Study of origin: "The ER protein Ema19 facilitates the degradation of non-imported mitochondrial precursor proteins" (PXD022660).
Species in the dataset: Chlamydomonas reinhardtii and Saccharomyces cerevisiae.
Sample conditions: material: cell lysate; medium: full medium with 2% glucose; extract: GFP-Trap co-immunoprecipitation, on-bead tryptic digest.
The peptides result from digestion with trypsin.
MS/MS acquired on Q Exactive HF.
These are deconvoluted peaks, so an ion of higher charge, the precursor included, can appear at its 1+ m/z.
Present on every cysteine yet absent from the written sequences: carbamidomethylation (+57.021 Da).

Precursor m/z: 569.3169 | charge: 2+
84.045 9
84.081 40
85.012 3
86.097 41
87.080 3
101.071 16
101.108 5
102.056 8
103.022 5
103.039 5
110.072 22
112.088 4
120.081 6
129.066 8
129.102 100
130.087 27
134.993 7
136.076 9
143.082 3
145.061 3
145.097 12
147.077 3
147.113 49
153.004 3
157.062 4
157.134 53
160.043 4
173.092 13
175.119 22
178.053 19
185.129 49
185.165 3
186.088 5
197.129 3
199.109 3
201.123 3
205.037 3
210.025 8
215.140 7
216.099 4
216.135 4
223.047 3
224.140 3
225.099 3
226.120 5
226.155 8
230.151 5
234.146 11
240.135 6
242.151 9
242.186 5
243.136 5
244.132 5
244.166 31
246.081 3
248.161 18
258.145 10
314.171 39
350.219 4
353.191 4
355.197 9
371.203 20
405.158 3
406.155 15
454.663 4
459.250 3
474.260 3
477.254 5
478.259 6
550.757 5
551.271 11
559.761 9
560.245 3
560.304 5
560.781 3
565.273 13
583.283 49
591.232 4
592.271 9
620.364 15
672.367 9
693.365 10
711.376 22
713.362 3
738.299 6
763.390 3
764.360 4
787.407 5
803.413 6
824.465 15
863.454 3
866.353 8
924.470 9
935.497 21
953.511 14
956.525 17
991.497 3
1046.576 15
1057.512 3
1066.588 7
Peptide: ALEIKPDHSK (99%)
Modified residues: none; Calculated mass: 1136.6190 Da; Share of listed intensity explained: 58%; Bonds covered: 8 of 9; Species: Saccharomyces cerevisiae; Precursor neutral mass: 1136.619 Da; Order taken from the database: P6-D7
Interpreted peaks:
y1 147.113
y2 234.146
y3 371.203
y5 583.283
y6 711.376
y7 824.465
y8 953.511
y8 2+ 477.254
y9 1066.588
b2 185.129
b3 314.171
y1-H2O 129.102
y1-NH3 130.087
y2-H2O 216.135
y3-H2O 353.191
y5-H2O 565.273
y6-H2O 693.365
y8-H2O 935.497
a2 157.134
LE-CO internal 215.140
HS internal 225.099
KP internal 226.155
IK internal 242.186
LE internal 243.136
imm E-H2O 84.045
imm K-NH3 84.081
imm L/I 86.097
imm K 101.108
imm E 102.056
imm H 110.072